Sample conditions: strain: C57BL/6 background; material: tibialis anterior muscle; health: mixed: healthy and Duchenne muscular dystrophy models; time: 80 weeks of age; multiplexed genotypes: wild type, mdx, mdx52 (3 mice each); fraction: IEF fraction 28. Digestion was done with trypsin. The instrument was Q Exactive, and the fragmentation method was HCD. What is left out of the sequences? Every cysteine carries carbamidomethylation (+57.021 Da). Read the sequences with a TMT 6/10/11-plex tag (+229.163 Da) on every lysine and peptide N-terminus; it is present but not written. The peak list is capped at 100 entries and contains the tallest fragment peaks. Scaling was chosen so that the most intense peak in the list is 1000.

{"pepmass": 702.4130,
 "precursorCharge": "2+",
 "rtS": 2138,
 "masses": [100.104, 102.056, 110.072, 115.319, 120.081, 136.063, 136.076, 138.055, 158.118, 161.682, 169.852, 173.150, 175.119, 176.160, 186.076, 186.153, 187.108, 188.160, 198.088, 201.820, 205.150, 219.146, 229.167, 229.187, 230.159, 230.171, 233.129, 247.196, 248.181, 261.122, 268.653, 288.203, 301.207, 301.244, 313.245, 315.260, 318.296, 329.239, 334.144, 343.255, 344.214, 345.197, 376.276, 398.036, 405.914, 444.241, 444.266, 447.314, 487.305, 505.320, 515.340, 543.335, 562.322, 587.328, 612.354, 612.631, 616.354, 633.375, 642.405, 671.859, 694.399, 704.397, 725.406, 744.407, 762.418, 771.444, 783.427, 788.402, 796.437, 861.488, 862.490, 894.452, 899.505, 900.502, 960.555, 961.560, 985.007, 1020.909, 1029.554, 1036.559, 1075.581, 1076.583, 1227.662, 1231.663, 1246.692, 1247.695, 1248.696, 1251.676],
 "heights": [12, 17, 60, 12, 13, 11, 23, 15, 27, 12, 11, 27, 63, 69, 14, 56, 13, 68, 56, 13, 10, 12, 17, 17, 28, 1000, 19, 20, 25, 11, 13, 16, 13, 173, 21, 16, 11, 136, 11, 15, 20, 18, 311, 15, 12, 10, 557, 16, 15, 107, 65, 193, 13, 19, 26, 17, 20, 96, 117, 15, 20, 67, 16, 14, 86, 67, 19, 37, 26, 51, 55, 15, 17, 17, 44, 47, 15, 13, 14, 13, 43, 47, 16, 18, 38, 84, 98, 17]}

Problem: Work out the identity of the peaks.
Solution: tag ion 230.171, b2 444.266, y1 376.276, b3 543.335, a1 301.244, b1 329.239, b4 642.405, y2 505.320, y3 633.375, y4 762.418, b5 771.444, a3 515.340, y5 isotope 862.490, y5 861.488, y6 isotope 961.560, y7 isotope 1076.583, y6 960.555, y7 1075.581, y3-NH3 616.354, Imm-E 102.056, b6 isotope 900.502, b6 899.505, y2-H2O 487.305, y4-H2O 744.407

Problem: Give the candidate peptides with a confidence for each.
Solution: VN(+0.98)VVEQEK
Reliability: high, 99%

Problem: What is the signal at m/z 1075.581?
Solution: It is y7 at m/z 1075.581: the last 7 residues (NVVEQEK), charge 1+.

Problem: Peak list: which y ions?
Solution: y1, y2, y3, y4, y5, y6 and y7.

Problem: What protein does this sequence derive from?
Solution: Alpha-enolase (Eno1, P17182), residues 82 to 89 (other genes whose proteins hold it: 1).